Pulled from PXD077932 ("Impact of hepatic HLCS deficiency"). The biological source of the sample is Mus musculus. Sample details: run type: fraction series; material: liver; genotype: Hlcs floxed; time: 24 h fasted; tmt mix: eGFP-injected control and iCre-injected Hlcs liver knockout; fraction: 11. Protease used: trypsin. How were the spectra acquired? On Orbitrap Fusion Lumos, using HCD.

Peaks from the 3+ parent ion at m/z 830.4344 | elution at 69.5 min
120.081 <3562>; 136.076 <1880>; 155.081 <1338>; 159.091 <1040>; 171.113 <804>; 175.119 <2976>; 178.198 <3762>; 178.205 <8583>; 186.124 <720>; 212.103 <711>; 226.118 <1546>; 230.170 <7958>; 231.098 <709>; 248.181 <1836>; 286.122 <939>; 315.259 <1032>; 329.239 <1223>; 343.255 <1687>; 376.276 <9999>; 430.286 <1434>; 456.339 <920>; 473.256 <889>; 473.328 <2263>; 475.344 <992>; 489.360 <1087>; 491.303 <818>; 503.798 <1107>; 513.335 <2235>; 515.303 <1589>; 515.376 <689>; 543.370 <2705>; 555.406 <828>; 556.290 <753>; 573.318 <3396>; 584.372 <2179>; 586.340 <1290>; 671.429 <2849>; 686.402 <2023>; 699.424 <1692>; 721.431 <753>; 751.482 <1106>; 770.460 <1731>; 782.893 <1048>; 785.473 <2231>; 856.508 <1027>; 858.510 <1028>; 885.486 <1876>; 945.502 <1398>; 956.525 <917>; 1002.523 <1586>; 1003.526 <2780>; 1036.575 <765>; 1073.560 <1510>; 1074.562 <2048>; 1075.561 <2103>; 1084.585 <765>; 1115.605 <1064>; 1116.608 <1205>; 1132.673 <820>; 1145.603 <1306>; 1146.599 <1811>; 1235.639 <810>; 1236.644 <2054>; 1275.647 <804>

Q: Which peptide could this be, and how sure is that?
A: [TMT6plex]-LSLQNC[Carbamidomethyl]GLTEAGC[Carbamidomethyl]GILPGMLR
Match confidence: near certain, 99%

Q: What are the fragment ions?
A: 175.119 [y1], 573.318 [y5], 686.402 [y6], 856.508 [y8], 1073.560 [y10], 343.255 [b1], 430.286 [b2], 543.370 [b3], 671.429 [b4], 785.473 [b5], 945.502 [b6], 1002.523 [b7], 1115.605 [b8], 556.290 [y5-NH3], 315.259 [a1], 515.376 [a3], 286.122 [internal-PGM], 230.170 [cleaved tag], 1116.608 [b8 13C]

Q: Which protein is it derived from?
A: Ribonuclease inhibitor (Rnh1, Q91VI7), residues 85 to 105.

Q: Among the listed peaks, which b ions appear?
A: b1, b2, b3, b4, b5, b6, b7 and b8.

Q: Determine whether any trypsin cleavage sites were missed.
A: Missed cleavages: none.

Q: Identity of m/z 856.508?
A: The ion observed at m/z 856.508 is y8. It represents the last 8 residues (GILPGMLR), charge 1+.